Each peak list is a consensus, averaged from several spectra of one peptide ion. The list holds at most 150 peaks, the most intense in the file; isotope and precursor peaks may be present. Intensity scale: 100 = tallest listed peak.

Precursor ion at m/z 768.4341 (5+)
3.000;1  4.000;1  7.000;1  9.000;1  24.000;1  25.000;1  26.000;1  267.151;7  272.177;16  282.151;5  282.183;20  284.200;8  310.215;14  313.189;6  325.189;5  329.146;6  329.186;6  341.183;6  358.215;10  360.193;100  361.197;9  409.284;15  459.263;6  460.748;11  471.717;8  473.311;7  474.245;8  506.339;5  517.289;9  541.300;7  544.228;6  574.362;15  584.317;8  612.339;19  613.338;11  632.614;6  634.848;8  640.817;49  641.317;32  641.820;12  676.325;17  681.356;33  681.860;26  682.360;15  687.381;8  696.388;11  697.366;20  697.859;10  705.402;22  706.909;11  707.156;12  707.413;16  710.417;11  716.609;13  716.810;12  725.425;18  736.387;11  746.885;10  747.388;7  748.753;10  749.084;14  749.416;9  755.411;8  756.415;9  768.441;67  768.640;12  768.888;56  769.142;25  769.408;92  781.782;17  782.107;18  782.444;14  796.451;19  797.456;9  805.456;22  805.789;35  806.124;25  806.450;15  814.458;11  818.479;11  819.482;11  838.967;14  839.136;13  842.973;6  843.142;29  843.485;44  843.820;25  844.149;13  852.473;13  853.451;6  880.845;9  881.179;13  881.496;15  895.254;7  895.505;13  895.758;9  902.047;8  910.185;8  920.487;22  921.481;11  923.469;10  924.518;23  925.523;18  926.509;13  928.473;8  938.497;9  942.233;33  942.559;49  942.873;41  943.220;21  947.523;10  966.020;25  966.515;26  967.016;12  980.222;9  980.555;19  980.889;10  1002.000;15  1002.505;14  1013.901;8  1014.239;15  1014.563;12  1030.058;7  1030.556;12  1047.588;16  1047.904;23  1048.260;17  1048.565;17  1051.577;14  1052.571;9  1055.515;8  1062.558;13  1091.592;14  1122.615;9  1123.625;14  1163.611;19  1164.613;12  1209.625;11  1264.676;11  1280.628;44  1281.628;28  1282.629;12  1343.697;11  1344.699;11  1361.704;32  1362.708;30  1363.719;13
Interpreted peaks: y5 = 474.25; y7 +AM = 676.33; y9 2+ +HE = 471.72; y10 +L = 1055.52; y12 +PQ = 1280.63; y12 2+ = 640.82; y13 2+ +L = 697.37; y18 2+ = 966.02; y19 2+ +K = 1030.06; y21 2+ +GK = 1122.62; y21 3+ = 748.75; y22 3+ +V = 781.78; y23 3+ +A = 805.46; y24 3+ +I = 843.14; y25 3+ +I = 880.85; y28 3+ +NPS = 980.22; y29 3+ +T = 1013.90; y30 3+ +T = 1047.59; b3 +IFP = 358.22; p 5+ = 768.44; int. PLA = 282.18; int. IAV = 284.20; int. VLP = 310.22; int. AGVT = 329.19; int. VVLP = 409.28; y12 2+ iso1 = 641.32; y12 2+ iso2 = 641.82; y13 2+ iso1 = 697.86; y21 3+ iso1 = 749.08; y21 3+ iso2 = 749.42; p 5+ iso1 = 768.64; y22 3+ iso1 = 782.11; y22 3+ iso2 = 782.44; y23 3+ iso1 = 805.79; y23 3+ iso2 = 806.12; y23 3+ iso3 = 806.45; y24 3+ iso1 = 843.49; y24 3+ iso2 = 843.82; y24 3+ iso3 = 844.15; y25 3+ iso1 = 881.18; y18 2+ iso1 = 966.52; y18 2+ iso2 = 967.02; y28 3+ iso1 = 980.56; y28 3+ iso2 = 980.89; y29 3+ iso1 = 1014.24; y29 3+ iso2 = 1014.56; y19 2+ iso1 = 1030.56; y12 iso1 = 1281.63; y12 iso2 = 1282.63
Match: IFPLAGVTTNPSIIAVGKKPLEVVLPQLHEAMGGQGR, probability 0.99
Modifications: none
Elemental formula: C174H289N47O48S
Theoretical neutral mass: 3837.1339 Da
Cleavages seen: 17 of 36

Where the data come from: Organism: Escherichia coli. Fragmentation = HCD.